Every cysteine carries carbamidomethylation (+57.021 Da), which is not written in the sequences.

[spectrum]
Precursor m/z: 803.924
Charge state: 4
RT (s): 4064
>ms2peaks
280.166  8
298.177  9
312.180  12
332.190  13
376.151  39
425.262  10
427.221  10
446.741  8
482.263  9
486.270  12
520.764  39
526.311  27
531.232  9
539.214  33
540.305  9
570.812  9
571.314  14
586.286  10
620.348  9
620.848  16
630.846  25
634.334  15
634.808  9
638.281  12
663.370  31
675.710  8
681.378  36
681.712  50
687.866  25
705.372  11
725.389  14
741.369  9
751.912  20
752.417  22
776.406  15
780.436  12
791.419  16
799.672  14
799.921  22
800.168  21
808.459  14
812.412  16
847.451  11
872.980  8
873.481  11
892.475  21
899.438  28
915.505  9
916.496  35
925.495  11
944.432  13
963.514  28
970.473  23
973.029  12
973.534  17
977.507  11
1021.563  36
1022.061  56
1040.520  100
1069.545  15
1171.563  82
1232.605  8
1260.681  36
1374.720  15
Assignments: [(312.180, "y2"), (425.262, "y3"), (526.311, "y4"), (663.370, "y5"), (332.190, "y5^2"), (791.419, "y6"), (892.475, "y7"), (446.741, "y7^2"), (963.514, "y8"), (482.263, "y8^2"), (1260.681, "y11"), (630.846, "y11^2"), (1374.720, "y12"), (687.866, "y12^2"), (751.912, "y13^2"), (808.459, "y14^2"), (872.980, "y15^2"), (916.496, "y16^2"), (973.029, "y17^2"), (1021.563, "y18^2"), (681.378, "y18^3"), (531.232, "b4"), (741.369, "b6"), (812.412, "b7"), (925.495, "b8"), (1040.520, "b9"), (520.764, "b9^2"), (1171.563, "b10"), (586.286, "b10^2"), (634.808, "b11^2"), (799.672, "parent-17^4"), (280.166, "int(PLS-18)"), (298.177, "int(PLS)"), (427.221, "int(PLSE)"), (540.305, "int(PLSEL)"), (681.712, "y18^3 13C"), (752.417, "y13^2 13C"), (799.921, "parent-17^4 13C"), (800.168, "parent-17^4 13C2"), (873.481, "y15^2 13C"), (973.534, "y17^2 13C"), (1022.061, "y18^2 13C")]
ID: MENRPLALDMPLSELKNPSIATQHTLHR (high)
Formula: C138H230N42O42S2 | Monoisotopic mass: 3211.6594 Da | Intensity explained: 74% | Source protein: Molybdopterin oxidoreductase, iron-sulfur binding subunit (MXAN_6079, Q1CZF9) | Protein's organism: Myxococcus xanthus | Precursor neutral mass: 3211.667 Da | Order not shown by the fragments: M1-R4, P5-L6, P18-I20, H27-R28

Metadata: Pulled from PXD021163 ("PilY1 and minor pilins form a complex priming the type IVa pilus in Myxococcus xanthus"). organism=Myxococcus xanthus DK 1622. Sample conditions: strain: DK1622 derivative. Proteolysis was carried out with trypsin. Instrument for these spectra: Q Exactive.